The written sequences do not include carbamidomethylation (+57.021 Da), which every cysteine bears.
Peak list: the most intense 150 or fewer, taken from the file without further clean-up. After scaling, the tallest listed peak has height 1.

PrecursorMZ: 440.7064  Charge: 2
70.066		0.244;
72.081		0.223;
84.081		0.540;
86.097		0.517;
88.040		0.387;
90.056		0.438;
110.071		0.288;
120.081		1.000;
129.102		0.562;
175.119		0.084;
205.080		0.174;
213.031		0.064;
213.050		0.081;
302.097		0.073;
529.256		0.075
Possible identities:
- KVADDFDA: 90%
Chemical formula: C38H57N9O15 | Error: +0.9 ppm | Matched intensity: 61% | Cleavages seen: 3 of 7 | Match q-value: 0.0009 | Precursor neutral mass: 879.398 Da | Residues whose order the peaks leave open: K1-D5
Fragment matches: 90.056 is y1, 205.080 is y2, 529.256 is b5, 302.097 is ADD internal, 72.081 is imm(V), 84.081 is imm(K-NH3), 88.040 is imm(D), 120.081 is imm(F)

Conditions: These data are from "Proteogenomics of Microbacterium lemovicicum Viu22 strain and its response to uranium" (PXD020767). Sampled organism(s): Microbacterium sp. LEw-1055. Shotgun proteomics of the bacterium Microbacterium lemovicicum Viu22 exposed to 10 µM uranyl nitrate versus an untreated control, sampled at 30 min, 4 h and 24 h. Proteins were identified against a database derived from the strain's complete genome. The sample was digested using trypsin. The spectra were recorded on Q Exactive HF.